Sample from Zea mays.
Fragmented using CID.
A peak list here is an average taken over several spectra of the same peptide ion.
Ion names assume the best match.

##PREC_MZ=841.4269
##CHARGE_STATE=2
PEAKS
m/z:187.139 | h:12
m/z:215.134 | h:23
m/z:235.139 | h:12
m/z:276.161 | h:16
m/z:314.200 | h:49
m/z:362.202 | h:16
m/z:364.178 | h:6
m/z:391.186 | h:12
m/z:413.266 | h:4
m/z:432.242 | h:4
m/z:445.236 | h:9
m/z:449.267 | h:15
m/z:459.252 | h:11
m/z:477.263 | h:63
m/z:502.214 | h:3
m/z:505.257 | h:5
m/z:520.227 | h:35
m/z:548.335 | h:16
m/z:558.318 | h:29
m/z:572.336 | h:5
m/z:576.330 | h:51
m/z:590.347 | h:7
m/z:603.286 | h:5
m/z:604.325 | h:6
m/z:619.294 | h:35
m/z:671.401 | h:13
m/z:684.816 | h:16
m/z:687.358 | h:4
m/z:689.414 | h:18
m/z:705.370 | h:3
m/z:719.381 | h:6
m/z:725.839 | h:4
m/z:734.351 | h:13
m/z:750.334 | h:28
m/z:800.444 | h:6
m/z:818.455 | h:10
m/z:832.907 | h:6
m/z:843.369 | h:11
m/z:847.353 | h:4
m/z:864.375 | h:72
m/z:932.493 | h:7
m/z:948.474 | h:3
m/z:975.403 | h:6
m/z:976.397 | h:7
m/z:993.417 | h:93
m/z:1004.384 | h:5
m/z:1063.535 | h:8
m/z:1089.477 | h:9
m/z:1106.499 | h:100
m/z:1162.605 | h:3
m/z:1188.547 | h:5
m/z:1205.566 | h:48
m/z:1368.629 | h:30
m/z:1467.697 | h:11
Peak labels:
- 187.14: a2
- 215.13: b2
- 276.16: y2
- 314.20: b3
- 362.20: internal VYV
- 391.19: y3
- 449.27: a4
- 459.25: b4-H2O
- 477.26: b4
- 502.21: y4-H2O
- 505.26: internal YVLE
- 520.23: y4
- 548.34: a5
- 558.32: b5-H2O
- 576.33: b5
- 603.29: y10++
- 619.29: y5
- 671.40: b6-H2O
- 684.82: y11++
- 689.41: b6
- 725.84: y12-NH3++
- 734.35: y12++
- 750.33: y6
- 800.44: b7-H2O
- 818.46: b7
- 832.91: precursor-NH3++
- 847.35: y7-NH3
- 864.38: y7
- 932.49: b8
- 975.40: y8-H2O
- 976.40: y8-NH3
- 993.42: y8
- 1063.54: b9
- 1089.48: y9-NH3
- 1106.50: y9
- 1162.61: b10
- 1188.55: y10-NH3
- 1205.57: y10
- 1368.63: y11
- 1467.70: y12
Best candidate: TIVYVLENMVEDTR 99%
Mods: none
Chemical formula: C73H120N18O25S
Monoisotopic mass: 1680.8393 Da
Matched intensity: 91%
Order not shown by the fragments: T1-I2, T13-R14